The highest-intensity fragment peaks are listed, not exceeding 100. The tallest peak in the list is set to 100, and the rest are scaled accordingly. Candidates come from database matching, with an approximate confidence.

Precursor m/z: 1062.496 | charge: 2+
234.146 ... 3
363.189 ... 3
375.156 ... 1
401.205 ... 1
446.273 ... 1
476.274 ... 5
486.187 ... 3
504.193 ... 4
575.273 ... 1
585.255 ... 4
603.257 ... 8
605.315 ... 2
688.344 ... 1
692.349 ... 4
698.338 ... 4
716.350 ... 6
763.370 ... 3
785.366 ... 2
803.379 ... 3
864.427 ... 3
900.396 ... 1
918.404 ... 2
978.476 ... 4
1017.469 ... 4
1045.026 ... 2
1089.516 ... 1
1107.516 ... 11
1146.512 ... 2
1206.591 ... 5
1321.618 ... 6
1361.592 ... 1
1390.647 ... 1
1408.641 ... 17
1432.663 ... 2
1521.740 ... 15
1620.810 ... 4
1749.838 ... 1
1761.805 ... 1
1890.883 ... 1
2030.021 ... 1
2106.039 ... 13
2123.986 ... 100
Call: SDATEVLSDVENTASELESK
Match confidence: almost certain, 99%
Modified residues: none
Molecular formula: C86H142N22O40
Monoisotopic mass: 2122.9754 Da
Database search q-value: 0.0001
Precursor neutral mass: 2122.977 Da
Order not shown by the fragments: S1-T4, S19-K20
Peak labels:
234.146,y2
363.189,y3
476.274,y4
605.315,y5
692.349,y6
763.370,y7
864.427,y8
978.476,y9
1107.516,y10
1206.591,y11
1321.618,y12
1408.641,y13
1521.740,y14
1620.810,y15
1749.838,y16
375.156,b4
504.193,b5
603.257,b6
716.350,b7
803.379,b8
918.404,b9
1017.469,b10
1146.512,b11
1361.592,b13
1432.663,b14
1761.805,b17
1890.883,b18
1089.516,y10-H2O
1390.647,y13-H2O
486.187,b5-H2O
585.255,b6-H2O
698.338,b7-H2O
785.366,b8-H2O
900.396,b9-H2O
2123.986,precursor
401.205,internal-ATEV

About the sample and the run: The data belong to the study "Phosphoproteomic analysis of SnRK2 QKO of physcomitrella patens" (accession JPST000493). Conditions of this sample: organism: Physcomitrella patens. Digested with trypsin. Instrument | TripleTOF 5600.